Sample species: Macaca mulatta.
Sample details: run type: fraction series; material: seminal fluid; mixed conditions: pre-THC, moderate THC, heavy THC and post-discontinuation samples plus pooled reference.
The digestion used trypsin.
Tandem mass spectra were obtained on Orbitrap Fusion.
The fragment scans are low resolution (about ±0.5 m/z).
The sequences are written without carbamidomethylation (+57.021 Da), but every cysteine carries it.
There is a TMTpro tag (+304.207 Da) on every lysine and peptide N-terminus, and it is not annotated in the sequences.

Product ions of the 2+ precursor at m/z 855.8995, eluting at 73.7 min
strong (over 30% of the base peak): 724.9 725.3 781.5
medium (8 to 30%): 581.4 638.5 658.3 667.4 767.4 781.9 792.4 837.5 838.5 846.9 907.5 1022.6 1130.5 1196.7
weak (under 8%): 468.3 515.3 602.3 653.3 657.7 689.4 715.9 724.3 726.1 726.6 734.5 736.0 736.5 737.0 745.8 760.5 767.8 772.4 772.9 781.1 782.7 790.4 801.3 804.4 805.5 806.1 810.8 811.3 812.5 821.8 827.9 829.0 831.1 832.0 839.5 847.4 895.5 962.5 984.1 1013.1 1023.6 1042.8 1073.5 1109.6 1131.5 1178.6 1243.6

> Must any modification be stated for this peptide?
No, there is none to report.

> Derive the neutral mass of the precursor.
1709.784 Da = 2 × (m/z − 1.00728).

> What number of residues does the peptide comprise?
Number of residues: 13.

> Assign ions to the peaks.
468.3: b1; 515.3: y4; 581.4: b2; 602.3: y5; 638.5: b3; 667.4: b10(2+); 689.4: y6; 724.9: b11(2+); 781.5: b12(2+); 792.4: b5; 804.4: y7; 846.9: prec-18(2+); 907.5: b6; 1022.6: b7; 1023.6: b7+i; 1073.5: y10; 1109.6: b8; 1130.5: y11; 1131.5: y11+i; 1178.6: b9-18; 1196.7: b9; 1243.6: y12

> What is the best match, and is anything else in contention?
YLGPGDDSSHDLM
Confidence: 99%
Alternatives: none

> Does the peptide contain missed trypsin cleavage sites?
It has none.

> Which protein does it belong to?
Prostate-specific antigen (KLK3, P33619), residues 110 to 122; number of other genes with the same peptide: 2.

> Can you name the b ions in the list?
b1, b2, b3, b5, b6, b7, b8, b9, b10, b11 and b12.

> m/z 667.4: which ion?
Peak m/z 667.4 -> b10(2+): the first 10 residues (YLGPGDDSSH), charge 2+.